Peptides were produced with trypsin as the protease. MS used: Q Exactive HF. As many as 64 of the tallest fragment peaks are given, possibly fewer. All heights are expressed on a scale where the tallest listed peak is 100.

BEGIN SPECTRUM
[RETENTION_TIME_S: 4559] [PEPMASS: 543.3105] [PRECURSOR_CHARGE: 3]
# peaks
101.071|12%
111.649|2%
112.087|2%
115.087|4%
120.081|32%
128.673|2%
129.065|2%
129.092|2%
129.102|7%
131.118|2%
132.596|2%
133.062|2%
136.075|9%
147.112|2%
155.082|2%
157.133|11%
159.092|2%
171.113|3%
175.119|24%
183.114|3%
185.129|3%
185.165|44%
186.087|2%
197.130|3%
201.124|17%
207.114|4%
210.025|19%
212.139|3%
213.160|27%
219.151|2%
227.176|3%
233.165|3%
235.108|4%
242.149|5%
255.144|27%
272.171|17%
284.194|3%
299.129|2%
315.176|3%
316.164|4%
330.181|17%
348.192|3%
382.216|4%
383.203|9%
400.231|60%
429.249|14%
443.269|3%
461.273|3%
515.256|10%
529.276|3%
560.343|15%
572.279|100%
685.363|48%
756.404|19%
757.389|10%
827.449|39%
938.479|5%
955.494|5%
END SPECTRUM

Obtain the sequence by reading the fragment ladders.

The precursor appears at m/z 543.3105 with charge 3+; its neutral mass is 1626.910 Da.

y series from the C-terminal end, starting value H2O + H+ (19.018):
y1 175.119: +156.101 = R
y2 272.171: +97.052 = P
y3 400.231: +128.060 = Q
y4 515.256: +115.025 = D
y5 572.279: +57.023 = G
y6 685.363: +113.084 = L/I
y7 756.404: +71.041 = A
y8 827.449: +71.045 = A
y9 955.494: +128.045 = Q
Remainder from the last y ion to MH+: 672.42 = an unassigned stretch

The b series goes from the N-terminus, and its starting value is a proton (1.007):
b2 213.160: +212.153 = a gap (could be L/I + V, in either order)
b(n) 560.343: +347.183 = an unassigned stretch

Given the precursor mass, the b ion at 560.343 and the y ion at 955.494 break bonds that are 113.09 apart: L/I

Combined: <212.153><347.183>LQAALGDQPR. These steps give only the mass of each gap. L stands for leucine or isoleucine, which have the same mass.

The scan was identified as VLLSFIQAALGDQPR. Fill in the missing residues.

- VL: calculated 212.152, observed 212.153
- LSF: calculated 347.185, observed 347.183
Total: 1626.909 Da calculated, 1626.910 Da from the precursor.

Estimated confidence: near certain, 99%
Peak assignments: 101.071 is imm(Q); 112.087 is imm(R-NH3); 120.081 is imm(F); 157.133 is AL-CO internal; 171.113 is LG internal; 175.119 is y1; 183.114 is LS-H2O internal; 185.129 is AL internal; 185.165 is a2; 201.124 is LS internal; 207.114 is SF-CO internal; 213.160 is b2; 227.176 is LL internal; 235.108 is SF internal; 242.149 is IQ internal; 255.144 is y2-NH3; 272.171 is y2; 330.181 is LSF-H2O internal; 348.192 is LSF internal; 383.203 is y3-NH3; 400.231 is y3; 461.273 is LLSF internal; 515.256 is y4; 560.343 is b5; 572.279 is y5; 685.363 is y6; 756.404 is y7; 827.449 is y8; 938.479 is y9-NH3; 955.494 is y9